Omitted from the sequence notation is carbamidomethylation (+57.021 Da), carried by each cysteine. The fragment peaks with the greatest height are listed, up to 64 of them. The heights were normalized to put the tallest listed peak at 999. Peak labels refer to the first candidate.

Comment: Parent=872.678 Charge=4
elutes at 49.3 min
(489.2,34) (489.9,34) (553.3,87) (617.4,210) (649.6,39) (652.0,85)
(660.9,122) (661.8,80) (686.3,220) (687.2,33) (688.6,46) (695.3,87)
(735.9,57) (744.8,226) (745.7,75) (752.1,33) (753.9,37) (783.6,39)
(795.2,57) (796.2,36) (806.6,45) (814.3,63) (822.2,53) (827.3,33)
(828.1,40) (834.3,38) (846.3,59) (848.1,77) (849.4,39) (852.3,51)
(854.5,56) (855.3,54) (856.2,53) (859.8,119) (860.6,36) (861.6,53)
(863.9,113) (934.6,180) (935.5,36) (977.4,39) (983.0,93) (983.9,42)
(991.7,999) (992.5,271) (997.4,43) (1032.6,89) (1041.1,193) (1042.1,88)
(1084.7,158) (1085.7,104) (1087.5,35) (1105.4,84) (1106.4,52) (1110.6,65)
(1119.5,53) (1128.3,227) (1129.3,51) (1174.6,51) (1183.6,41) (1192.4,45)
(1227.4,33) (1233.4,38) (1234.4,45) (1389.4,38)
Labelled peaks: b10^2 at 553.3 | b11^2 or y18-H2O^3 at 617.4 | b12^2 at 660.9 | y7 at 783.6 | b8 at 814.3 | y16^2 at 822.2 | y8 at 854.5 | y18^2 at 934.6 | b9 at 977.4 | y19^2 at 991.7 | y20^2 at 1041.1 | y21^2 at 1084.7 | b10 at 1105.4 | b10+i at 1106.4 | y22^2 at 1128.3 | b22^2 at 1174.6
Ranked matches: {"IPSTVDSNYQQSSVNQPVNAMSSQAANARPTPK": 0.90}
Chemical formula: C145H235N45O53S; Precursor neutral mass: 3486.683 Da; Residues the ladder does not order: I1-N8, Q16-P17, V18-S22, S23-A25, N27-K33

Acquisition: Protease: trypsin. Fragmentation by CID. Fragments were measured at unit resolution, so match them within 0.5 m/z.